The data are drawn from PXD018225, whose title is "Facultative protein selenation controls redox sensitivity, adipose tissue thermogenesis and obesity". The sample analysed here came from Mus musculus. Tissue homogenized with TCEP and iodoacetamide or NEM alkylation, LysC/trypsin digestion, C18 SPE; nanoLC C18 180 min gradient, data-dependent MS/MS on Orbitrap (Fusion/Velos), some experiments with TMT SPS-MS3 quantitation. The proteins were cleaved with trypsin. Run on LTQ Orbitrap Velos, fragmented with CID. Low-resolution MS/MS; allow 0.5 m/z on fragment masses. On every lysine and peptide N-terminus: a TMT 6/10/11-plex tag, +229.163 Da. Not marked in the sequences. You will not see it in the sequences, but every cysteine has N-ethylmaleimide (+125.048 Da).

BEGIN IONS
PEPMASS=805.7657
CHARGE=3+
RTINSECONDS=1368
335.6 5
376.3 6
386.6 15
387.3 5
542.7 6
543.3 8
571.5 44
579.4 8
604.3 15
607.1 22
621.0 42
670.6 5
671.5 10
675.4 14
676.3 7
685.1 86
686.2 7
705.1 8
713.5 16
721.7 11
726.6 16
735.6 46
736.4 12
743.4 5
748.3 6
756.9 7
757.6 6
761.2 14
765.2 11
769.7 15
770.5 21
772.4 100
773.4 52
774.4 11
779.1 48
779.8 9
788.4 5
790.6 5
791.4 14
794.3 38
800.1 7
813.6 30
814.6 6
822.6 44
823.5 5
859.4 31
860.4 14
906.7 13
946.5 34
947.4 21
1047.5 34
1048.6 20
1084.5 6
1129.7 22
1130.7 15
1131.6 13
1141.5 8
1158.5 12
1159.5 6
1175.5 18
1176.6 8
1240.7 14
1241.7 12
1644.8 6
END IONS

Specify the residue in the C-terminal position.
K, lysine.

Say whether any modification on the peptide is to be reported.
No, none to report.

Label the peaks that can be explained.
- 376.3: y1
- 604.3: y2
- 675.4: y3
- 772.4: y4
- 859.4: y5
- 946.5: y6
- 1047.5: y7
- 1175.5: y8
- 1084.5: b8
- 542.7: b8²⁺
- 1141.5: b9
- 571.5: b9²⁺
- 1240.7: b10
- 621.0: b10²⁺
- 685.1: b11²⁺
- 735.6: b12²⁺
- 779.1: b13²⁺
- 822.6: b14²⁺
- 906.7: b16²⁺
- 1158.5: y8-NH3
- 726.6: b12-H2O²⁺
- 813.6: b14-H2O²⁺
- 676.3: y3 isotope
- 773.4: y4 isotope
- 860.4: y5 isotope
- 947.4: y6 isotope
- 1048.6: y7 isotope
- 1159.5: y8-NH3 isotope
- 1176.6: y8 isotope
- 1241.7: b10 isotope

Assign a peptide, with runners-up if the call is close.
RGPEVTSQGVQTSSPACK, probability 99%